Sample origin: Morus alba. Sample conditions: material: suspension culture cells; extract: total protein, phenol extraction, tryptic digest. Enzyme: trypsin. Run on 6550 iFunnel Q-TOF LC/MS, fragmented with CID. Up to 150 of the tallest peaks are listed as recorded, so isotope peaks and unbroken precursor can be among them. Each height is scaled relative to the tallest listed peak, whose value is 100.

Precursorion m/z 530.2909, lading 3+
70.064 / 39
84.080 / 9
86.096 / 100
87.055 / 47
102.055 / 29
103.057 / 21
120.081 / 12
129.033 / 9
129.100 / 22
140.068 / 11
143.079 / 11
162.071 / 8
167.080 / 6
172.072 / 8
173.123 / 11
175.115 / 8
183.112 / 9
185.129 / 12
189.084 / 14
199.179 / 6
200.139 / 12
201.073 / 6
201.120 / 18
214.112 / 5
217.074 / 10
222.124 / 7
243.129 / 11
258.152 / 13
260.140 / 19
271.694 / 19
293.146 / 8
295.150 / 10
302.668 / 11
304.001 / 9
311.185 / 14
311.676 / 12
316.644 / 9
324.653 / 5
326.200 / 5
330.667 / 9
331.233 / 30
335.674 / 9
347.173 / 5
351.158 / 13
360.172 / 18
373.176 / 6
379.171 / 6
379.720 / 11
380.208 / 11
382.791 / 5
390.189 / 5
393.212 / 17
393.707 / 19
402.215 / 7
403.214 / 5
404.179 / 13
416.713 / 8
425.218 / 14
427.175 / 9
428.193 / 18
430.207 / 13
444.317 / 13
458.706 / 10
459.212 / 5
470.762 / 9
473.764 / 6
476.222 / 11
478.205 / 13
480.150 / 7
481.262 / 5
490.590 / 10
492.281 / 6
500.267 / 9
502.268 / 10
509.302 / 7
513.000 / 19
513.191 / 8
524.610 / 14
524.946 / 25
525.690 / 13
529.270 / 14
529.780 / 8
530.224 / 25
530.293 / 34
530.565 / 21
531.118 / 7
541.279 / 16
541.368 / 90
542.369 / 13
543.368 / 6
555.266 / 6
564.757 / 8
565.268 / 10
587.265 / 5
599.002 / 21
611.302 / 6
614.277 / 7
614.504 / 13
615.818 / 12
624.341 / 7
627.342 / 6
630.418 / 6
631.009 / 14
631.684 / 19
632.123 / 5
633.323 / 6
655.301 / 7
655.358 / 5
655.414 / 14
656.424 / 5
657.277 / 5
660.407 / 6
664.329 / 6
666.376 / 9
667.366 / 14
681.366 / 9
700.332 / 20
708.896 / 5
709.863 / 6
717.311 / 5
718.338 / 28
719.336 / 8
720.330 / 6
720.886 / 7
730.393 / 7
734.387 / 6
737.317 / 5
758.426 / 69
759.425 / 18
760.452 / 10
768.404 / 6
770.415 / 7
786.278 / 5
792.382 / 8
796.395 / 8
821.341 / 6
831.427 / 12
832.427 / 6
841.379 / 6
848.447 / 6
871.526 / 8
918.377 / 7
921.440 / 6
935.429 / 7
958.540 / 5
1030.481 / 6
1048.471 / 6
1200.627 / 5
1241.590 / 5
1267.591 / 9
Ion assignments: 331.233 (y3 +IAK), 444.317 (y4 +I), 541.368 (y5 +P), 655.414 (y6 +N), 758.426 (y7 +C), 379.720 (y7++), 958.540 (y9 +SI), 260.140 (b2 +MK), 502.268 (b4 +EL), 718.338 (b6 +ES), 831.427 (b7 +I), 1048.471 (b9 +CN), 129.100 (y1-H2O), 200.139 (y2-H2O), 201.120 (y2-NH3), 470.762 (y9-H2O++), 720.886 (y13-NH3++), 243.129 (b4-NH3++), 614.277 (b5-NH3), 700.332 (b6-H2O), 351.158 (b6-NH3++), 1030.481 (b9-H2O), 564.757 (b10-NH3++), 1241.590 (b11-NH3), 524.610 (p-NH3+++), 428.193 (int ICNP), 500.267 (int KELE), 70.064 (imm P), 84.080 (imm K-NH3), 86.096 (imm L/I), 87.055 (imm N), 102.055 (imm E), 524.946 (p-NH3+++ isotope), 542.369 (y5 isotope), 543.368 (y5 2nd isotope), 719.336 (b6 isotope), 759.425 (y7 isotope), 832.427 (b7 isotope)
Potential peptides:
1. MKELESICNPIIAK - 0.99
Elemental formula: C69H121N17O21S2 | Precursor mass error: +9.1 ppm | Explained intensity: 43% | Backbone bonds with an ion: 9 of 13 | Protein: Heat shock 70 kDa protein 4 (L484_026327, W9R5Z5) | Location: 602-615 | Observed mass: 1587.851 Da | Order taken from the database: M1-K2, E3-L4, I12-K14